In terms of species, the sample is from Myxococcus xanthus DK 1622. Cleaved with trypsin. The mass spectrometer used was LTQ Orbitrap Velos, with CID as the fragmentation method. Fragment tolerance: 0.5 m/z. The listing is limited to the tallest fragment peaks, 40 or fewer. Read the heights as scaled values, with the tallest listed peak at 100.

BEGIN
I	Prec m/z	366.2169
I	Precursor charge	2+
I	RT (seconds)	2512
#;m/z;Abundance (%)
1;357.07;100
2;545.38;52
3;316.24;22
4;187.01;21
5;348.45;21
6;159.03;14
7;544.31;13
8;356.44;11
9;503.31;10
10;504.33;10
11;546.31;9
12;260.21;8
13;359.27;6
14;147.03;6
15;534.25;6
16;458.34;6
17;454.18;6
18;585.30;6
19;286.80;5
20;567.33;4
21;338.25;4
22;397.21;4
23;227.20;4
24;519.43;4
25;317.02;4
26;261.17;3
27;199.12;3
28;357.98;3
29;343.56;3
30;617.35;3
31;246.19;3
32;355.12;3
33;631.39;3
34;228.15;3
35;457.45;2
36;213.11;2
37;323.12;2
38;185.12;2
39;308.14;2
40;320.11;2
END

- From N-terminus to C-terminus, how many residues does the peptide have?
  Its length is 7 residues.

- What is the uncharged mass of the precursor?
  Neutral mass: 730.419 Da; formula: (m/z − 1.00728) × 2.

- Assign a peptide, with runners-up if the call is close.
  DASVLVK - 99%

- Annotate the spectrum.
  147.03 (y1), 359.27 (y3), 458.34 (y4), 545.38 (y5), 187.01 (b2), 585.30 (b6), 355.12 (b4-H2O), 567.33 (b6-H2O), 159.03 (a2), 357.07 (p-H2O^2), 546.31 (y5 M+1)

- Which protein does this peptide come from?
  Lipoprotein (MXAN_5315, Q1D1K7), residues 126 to 132.